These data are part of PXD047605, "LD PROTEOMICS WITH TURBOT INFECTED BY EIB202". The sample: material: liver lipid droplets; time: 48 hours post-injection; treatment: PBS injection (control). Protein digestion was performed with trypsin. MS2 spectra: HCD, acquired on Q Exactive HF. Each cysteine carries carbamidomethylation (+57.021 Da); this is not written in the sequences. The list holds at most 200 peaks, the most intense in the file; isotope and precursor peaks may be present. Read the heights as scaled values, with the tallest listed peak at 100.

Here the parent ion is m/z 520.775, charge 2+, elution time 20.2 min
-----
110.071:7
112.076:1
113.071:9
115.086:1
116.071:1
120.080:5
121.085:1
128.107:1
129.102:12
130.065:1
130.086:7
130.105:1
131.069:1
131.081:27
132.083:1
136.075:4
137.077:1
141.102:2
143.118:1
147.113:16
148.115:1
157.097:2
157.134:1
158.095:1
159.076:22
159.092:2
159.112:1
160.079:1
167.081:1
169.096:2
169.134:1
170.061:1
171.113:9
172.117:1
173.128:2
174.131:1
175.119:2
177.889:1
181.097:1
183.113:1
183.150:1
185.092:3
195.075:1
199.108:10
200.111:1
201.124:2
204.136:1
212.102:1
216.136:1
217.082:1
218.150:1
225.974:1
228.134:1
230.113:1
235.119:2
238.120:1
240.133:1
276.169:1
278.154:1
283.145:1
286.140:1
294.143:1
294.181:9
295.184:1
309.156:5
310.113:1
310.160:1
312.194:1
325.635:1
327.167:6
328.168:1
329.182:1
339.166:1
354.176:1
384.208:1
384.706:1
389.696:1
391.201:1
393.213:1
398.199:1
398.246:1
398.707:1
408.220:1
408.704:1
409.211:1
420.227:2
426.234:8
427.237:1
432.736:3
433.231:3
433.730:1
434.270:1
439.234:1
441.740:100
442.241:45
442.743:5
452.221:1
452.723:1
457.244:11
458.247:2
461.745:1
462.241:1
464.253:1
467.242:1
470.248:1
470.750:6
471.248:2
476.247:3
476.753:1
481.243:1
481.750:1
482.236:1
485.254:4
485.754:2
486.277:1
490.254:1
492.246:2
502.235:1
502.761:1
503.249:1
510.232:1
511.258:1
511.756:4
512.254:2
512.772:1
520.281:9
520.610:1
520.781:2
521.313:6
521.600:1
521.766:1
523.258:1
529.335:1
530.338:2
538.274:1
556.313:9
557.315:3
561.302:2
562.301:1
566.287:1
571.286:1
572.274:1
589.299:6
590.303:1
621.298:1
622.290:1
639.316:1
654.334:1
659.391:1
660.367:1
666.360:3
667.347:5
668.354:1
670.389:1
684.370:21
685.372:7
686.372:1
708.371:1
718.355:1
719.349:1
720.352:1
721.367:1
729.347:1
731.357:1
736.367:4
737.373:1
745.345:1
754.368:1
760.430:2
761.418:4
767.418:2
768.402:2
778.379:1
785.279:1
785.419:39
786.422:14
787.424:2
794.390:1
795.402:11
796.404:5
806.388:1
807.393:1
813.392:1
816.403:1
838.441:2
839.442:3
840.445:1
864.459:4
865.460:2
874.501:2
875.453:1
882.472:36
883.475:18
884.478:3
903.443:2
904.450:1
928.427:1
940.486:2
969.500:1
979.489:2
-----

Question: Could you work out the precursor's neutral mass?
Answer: 1039.535 Da; that is (m/z − 1.00728) times 2.

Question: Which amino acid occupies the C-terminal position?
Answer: K, that is, lysine.

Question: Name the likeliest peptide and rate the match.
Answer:
1. ASPTQVYFK (high)

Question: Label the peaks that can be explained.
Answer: [(147.113, "y1+"), (294.181, "y2+"), (457.244, "y3+"), (556.313, "y4+"), (684.370, "y5+"), (785.419, "y6+"), (393.213, "y6++"), (882.472, "y7+"), (441.740, "y7++"), (969.500, "y8+"), (485.254, "y8++"), (159.076, "b2+"), (129.102, "y1-H2O+"), (130.086, "y1-NH3+"), (276.169, "y2-H2O+"), (439.234, "y3-H2O+"), (667.347, "y5-NH3+"), (384.208, "y6-H2O++"), (864.459, "y7-H2O+"), (432.736, "y7-H2O++"), (476.247, "y8-H2O++"), (238.120, "b3-H2O+"), (339.166, "b4-H2O+"), (566.287, "b6-H2O+"), (131.081, "a2+"), (228.134, "a3+"), (157.097, "internal SP-CO"), (167.081, "internal SP-H2O"), (171.113, "internal PT-CO"), (181.097, "internal PT-H2O"), (185.092, "internal SP"), (199.108, "internal PT"), (212.102, "internal TQ-H2O"), (230.113, "internal TQ"), (286.140, "internal SPT"), (309.156, "internal PTQ-H2O"), (327.167, "internal PTQ"), (329.182, "internal TQV"), (426.234, "internal PTQV"), (492.246, "internal TQVY"), (589.299, "internal PTQVY"), (736.367, "internal PTQVYF"), (120.080, "imm. F"), (136.075, "imm. Y"), (121.085, "imm. F M+1"), (130.105, "y1-H2O+ M+1"), (132.083, "a2+ M+1"), (137.077, "imm. Y M+1"), (148.115, "y1+ M+1"), (160.079, "b2+ M+1"), (172.117, "internal PT-CO M+1"), (200.111, "internal PT M+1"), (295.184, "y2+ M+1"), (310.160, "internal PTQ-H2O M+1"), (328.168, "internal PTQ M+1"), (384.706, "y6-H2O++ M+1"), (427.237, "internal PTQV M+1"), (442.241, "y7++ M+1"), (442.743, "y7++ M+2"), (458.247, "y3+ M+1"), (476.753, "y8-H2O++ M+1"), (485.754, "y8++ M+1"), (557.315, "y4+ M+1"), (590.303, "internal PTQVY M+1"), (668.354, "y5-NH3+ M+1"), (685.372, "y5+ M+1"), (686.372, "y5+ M+2"), (737.373, "internal PTQVYF M+1"), (786.422, "y6+ M+1"), (787.424, "y6+ M+2"), (865.460, "y7-H2O+ M+1"), (883.475, "y7+ M+1"), (884.478, "y7+ M+2")]

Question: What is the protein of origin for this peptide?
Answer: ATP synthase F(1) complex subunit delta, mitochondrial (atp5f1d, A0A8D3AKI0), residues 39 to 47 (shared; other genes: 1).